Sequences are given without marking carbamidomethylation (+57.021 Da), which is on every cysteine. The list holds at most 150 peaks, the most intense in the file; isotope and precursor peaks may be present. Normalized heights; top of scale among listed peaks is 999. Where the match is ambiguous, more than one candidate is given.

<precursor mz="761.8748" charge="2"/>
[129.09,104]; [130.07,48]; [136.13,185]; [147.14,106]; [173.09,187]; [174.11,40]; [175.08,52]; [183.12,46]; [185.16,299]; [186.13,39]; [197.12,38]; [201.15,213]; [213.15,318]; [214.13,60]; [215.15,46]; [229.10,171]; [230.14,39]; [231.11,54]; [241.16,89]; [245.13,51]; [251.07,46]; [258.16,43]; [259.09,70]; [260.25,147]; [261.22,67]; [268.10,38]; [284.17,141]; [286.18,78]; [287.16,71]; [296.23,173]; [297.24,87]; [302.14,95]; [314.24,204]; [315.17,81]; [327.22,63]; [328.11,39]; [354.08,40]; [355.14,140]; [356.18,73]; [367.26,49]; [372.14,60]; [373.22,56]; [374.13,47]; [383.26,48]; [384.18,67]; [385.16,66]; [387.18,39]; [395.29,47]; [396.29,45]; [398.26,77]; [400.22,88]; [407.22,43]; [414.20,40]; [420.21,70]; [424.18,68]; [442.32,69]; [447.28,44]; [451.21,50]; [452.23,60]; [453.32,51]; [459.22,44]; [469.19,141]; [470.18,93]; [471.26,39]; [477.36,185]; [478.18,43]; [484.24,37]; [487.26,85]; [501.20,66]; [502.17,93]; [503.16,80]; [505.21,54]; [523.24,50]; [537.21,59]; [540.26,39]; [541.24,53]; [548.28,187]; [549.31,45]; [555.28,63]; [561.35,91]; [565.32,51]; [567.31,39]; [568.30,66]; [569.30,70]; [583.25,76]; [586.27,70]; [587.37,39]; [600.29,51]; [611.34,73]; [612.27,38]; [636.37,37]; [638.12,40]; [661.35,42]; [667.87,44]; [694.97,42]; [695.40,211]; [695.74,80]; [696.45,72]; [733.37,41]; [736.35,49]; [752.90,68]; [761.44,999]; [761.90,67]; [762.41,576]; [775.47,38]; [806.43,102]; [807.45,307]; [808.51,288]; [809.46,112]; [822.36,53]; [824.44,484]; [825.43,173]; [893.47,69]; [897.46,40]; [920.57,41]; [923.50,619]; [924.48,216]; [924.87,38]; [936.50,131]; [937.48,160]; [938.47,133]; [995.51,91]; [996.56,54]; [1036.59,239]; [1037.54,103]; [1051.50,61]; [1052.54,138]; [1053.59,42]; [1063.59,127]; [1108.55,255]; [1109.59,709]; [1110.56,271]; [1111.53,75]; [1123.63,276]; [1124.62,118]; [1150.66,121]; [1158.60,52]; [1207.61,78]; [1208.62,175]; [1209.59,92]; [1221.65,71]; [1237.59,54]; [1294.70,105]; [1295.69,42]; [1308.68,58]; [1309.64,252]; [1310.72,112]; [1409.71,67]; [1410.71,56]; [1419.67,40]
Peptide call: LDGNSLVEFAGSGEK
Estimated confidence: confident, 99%
Molecular formula: C65H103N17O25
Precursor error: +2.6 ppm
Share of listed intensity explained: 29%
Bond coverage: 12 of 14
From protein: Homoserine kinase (thrB, A9A532)
Location: 113-127
Organism: Nitrosopumilus maritimus
Observed mass: 1521.735 Da
Peak labels: 147.14 -> y_1; 201.15 -> a_2; 229.10 -> b_2; 268.10 -> b_3-H2O; 286.18 -> b_3; 383.26 -> b_4-NH3; 400.22 -> b_4; 420.21 -> y_4; 469.19 -> b_5-H2O; 477.36 -> y_5; 478.18 -> y_5 isotope; 487.26 -> b_5; 548.28 -> y_6; 549.31 -> y_6 isotope; 583.25 -> b_6-NH3; 600.29 -> b_6; 695.40 -> y_7; 752.90 -> parent-H2O++; 806.43 -> y_8-H2O; 807.45 -> y_8-NH3; 824.44 -> y_8; 825.43 -> y_8 isotope; 923.50 -> y_9; 924.48 -> y_9 isotope; 1036.59 -> y_10; 1037.54 -> y_10 isotope; 1123.63 -> y_11; 1124.62 -> y_11 isotope; 1237.59 -> y_12; 1294.70 -> y_13; 1295.69 -> y_13 isotope; 1409.71 -> y_14; 1410.71 -> y_14 isotope

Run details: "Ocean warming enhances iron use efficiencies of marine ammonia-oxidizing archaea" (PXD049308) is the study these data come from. The sample originates from Nitrosopumilus maritimus SCM1. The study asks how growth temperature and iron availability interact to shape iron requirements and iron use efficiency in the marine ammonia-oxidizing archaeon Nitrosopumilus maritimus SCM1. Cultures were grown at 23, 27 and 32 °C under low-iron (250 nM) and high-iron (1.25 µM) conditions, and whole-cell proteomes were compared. Proteolysis: trypsin. The instrument used was Orbitrap Fusion. Fragment tolerance: 0.5 m/z.